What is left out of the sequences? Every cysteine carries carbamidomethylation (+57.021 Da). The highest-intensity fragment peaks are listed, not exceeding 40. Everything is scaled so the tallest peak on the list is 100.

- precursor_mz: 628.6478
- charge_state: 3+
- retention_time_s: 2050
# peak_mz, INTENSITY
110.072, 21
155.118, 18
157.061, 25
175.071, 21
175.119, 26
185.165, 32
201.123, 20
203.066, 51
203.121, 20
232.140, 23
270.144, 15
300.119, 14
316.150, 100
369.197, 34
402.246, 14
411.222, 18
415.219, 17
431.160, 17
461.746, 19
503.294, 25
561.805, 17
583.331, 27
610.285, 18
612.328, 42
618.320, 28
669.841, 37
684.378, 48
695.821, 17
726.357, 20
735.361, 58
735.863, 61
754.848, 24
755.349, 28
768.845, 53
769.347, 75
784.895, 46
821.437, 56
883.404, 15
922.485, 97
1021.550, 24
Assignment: SDIVMDTTVTHTTIHGR
Posterior probability: 0.99
Modifications: none
Elemental formula: C78H130N24O28S
Share of listed intensity explained: 67%
From protein: Basement membrane-specific heparan sulfate proteoglycan core protein (Hspg2, Q05793)
Location: 708-724
Organism: Mus musculus
Peptide ends: one end was not made by the enzyme
Residues the ladder does not order: S1-D2, T13-I14
Matched peaks:
175.119  y_1 +R
232.140  y_2 +G
369.197  y_3 +H
583.331  y_5 +TI
684.378  y_6 +T
821.437  y_7 +H
411.222  y_7 2+
922.485  y_8 +T
461.746  y_8 2+
1021.550  y_9 +V
561.805  y_10 2+ +T
612.328  y_11 2+ +T
669.841  y_12 2+ +D
735.361  y_13 2+ +M
784.895  y_14 2+ +V
203.066  b_2 +SD
316.150  b_3 +I
415.219  b_4 +V
726.357  y_13-H2O 2+
175.071  a_2
201.123  internal TV
110.072  immonium H
735.863  y_13 2+ M+1

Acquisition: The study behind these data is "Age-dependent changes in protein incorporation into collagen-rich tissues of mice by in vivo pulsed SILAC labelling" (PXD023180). This sample is of Mus musculus origin. The sample: treatment: pulsed SILAC heavy lysine diet. enzyme=trypsin. The data were collected using HCD fragmentation.